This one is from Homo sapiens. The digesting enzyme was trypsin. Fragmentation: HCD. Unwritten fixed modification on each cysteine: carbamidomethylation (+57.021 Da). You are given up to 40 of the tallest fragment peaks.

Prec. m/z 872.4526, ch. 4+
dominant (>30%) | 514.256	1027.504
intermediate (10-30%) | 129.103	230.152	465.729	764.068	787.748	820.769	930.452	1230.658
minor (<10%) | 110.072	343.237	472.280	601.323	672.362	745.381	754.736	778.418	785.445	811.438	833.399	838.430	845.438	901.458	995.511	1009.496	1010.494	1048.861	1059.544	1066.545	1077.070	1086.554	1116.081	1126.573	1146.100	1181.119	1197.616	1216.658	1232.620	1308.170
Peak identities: 110.072 is imm H | 230.152 is b2 | 343.237 is b3 | 465.729 is y8^2+ | 472.280 is b4 | 514.256 is y9^2+ | 601.323 is b5 | 672.362 is b6 | 764.068 is b21^3+ | 785.445 is b7 | 787.748 is b22^3+ | 820.769 is b23^3+ | 833.399 is y7 | 901.458 is y25^3+ | 930.452 is y8 | 1009.496 is y9-H2O | 1027.504 is y9 | 1048.861 is y29^3+ | 1077.070 is b20^2+ | 1086.554 is y30^3+ | 1126.573 is y10 | 1181.119 is b22^2+ | 1197.616 is y11 | 1230.658 is b23^2+ | 1308.170 is y24^2+
Best candidate: TKLEEALSPEVLELRNESGGHAVPPGSETHFR [90%]
Modified residues: none
Chemical formula: C151H240N44O51
Monoisotopic mass: 3485.7539 Da
Mass error: +7.8 ppm
Explained intensity: 86%
Protein match: BolA-like protein 1 (BOLA1, Q9Y3E2)
Taxon: Homo sapiens
Precursor neutral mass: 3485.781 Da